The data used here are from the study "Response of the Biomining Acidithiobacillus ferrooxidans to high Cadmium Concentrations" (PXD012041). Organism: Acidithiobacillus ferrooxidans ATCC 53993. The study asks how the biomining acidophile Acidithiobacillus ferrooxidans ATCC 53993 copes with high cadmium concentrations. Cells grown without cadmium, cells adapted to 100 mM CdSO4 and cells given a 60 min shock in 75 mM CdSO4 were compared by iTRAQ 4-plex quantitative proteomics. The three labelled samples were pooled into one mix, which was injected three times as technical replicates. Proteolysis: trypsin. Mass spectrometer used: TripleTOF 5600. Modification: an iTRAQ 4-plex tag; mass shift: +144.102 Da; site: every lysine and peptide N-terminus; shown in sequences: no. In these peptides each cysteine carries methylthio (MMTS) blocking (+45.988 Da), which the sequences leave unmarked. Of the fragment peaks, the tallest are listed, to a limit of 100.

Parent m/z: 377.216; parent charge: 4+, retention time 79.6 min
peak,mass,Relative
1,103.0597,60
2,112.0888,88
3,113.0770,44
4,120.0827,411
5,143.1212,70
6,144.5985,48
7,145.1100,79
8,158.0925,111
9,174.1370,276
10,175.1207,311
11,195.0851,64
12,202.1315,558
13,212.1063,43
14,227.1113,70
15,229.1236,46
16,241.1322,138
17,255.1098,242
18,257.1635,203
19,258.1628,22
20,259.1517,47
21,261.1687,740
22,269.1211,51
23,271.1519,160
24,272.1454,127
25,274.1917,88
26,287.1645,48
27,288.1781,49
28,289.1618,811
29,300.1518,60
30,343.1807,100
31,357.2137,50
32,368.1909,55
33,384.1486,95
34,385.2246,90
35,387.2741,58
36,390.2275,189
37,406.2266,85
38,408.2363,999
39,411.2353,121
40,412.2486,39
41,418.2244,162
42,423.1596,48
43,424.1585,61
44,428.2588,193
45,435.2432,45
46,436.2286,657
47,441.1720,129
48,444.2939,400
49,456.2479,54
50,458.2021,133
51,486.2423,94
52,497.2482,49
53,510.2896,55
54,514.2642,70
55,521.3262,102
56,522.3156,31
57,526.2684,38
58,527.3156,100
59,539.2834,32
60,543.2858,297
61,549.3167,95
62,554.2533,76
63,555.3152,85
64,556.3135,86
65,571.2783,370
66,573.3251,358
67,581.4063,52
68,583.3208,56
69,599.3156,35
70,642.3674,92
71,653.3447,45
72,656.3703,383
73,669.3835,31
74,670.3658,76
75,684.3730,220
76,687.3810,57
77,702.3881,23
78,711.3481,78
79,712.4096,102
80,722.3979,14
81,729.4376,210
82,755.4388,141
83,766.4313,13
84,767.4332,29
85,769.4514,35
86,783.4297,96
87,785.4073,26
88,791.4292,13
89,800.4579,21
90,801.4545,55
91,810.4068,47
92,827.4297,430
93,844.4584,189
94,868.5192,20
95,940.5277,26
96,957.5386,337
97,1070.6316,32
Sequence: GSFLIDREGIVR
Certainty: 99%
Monoisotopic mass: 1504.8484 Da; Bonds covered: 11 of 11; From protein: Thioredoxin peroxidase (DN052_02080, A0A2W1KHJ0); Species: Acidithiobacillus ferrooxidans; Measured neutral mass: 1504.835 Da; Residues the ladder does not order: none
Peak annotations:
  175.1207 y1+
  274.1917 y2+
  387.2741 y3+
  444.2939 y4+
  573.3251 y5+
  729.4376 y6+
  844.4584 y7+
  957.5386 y8+
  1070.6316 y9+
  202.1315 b1+
  289.1618 b2+
  436.2286 b3+
  549.3167 b4+
  158.0925 y1-NH3+
  257.1635 y2-NH3+
  555.3152 y5-H2O+
  556.3135 y5-NH3+
  712.4096 y6-NH3+
  827.4297 y7-NH3+
  940.5277 y8-NH3+
  527.3156 y9-NH3++
  271.1519 b2-H2O+
  418.2244 b3-H2O+
  174.1370 a1+
  261.1687 a2+
  408.2363 a3+
  458.2021 int. DREG
  514.2642 int. IDRE
  120.0827 Imm-F
  145.1100 intact tag